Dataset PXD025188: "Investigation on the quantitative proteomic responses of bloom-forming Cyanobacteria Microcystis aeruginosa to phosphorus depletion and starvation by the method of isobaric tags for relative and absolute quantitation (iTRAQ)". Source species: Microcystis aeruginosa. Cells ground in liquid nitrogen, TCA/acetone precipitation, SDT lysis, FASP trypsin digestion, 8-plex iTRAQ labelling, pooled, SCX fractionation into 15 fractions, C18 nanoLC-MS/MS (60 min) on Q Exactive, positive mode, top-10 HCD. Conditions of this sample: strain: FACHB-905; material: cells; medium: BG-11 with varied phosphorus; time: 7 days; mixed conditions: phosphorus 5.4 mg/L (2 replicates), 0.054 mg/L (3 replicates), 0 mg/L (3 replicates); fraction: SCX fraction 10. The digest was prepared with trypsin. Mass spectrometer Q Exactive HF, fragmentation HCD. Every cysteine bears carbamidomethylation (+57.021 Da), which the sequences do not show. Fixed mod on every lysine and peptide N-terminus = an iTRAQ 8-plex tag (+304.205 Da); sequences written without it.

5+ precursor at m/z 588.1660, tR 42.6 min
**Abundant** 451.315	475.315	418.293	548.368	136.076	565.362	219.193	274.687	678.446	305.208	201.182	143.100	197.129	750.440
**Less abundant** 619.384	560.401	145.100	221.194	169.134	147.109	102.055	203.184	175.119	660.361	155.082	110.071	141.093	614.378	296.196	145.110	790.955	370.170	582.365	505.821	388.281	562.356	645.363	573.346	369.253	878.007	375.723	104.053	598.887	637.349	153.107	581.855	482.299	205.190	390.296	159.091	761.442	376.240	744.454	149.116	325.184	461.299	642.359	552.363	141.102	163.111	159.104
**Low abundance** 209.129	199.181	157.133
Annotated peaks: 451.315 y1 +K, 548.368 y2 +P, 274.687 y2++, 418.293 b1 +L, 565.362 b2 +F, 678.446 b3 +L, 878.007 b10++, 390.296 a1, 296.196 int. PVV, 102.055 imm. E, 305.208 cleaved tag
Peptide call: LFLVEGTEEKPVVIILPK
ID confidence: 0.90
Also possible: none close
Modified residues: only the fixed ones | Calculated mass: 2935.8130 Da | Matched intensity: 33% | Bonds covered: 6 of 17 | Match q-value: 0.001 | Protein's organism: Microcystis aeruginosa